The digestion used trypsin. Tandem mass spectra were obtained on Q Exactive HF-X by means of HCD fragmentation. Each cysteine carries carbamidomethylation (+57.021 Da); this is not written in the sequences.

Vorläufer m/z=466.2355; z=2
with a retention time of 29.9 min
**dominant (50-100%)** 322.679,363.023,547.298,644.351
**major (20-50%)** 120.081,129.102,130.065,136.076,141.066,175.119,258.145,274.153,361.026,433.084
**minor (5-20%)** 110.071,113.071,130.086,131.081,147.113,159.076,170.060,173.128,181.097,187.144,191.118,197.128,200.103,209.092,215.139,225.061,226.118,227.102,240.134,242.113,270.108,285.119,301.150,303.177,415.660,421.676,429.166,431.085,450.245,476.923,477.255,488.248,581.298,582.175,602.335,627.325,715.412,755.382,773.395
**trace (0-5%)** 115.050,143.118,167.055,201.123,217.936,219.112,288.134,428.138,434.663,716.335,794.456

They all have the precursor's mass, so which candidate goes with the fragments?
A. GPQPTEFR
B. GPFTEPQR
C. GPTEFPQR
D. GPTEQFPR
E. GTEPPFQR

Answer: E, GTEPPFQR. Matched b and y ions stand at 1 for A, 2 for B, 4 for C, 3 for D and 9 for E.

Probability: 0.99
Peak assignments: 644.35 is y_5, 322.68 is y_5^2+, 547.30 is y_4, 120.08 is immonium F, 141.07 is b_2-H2O, 274.15 is y_4^2+, 175.12 is y_1, 159.08 is b_2, 270.11 is b_3-H2O, 131.08 is a_2, 209.09 is EP-H2O internal, 450.25 is y_3, 773.40 is y_6, 303.18 is y_2, 227.10 is EP internal, 627.33 is y_5-NH3, 755.38 is y_6-H2O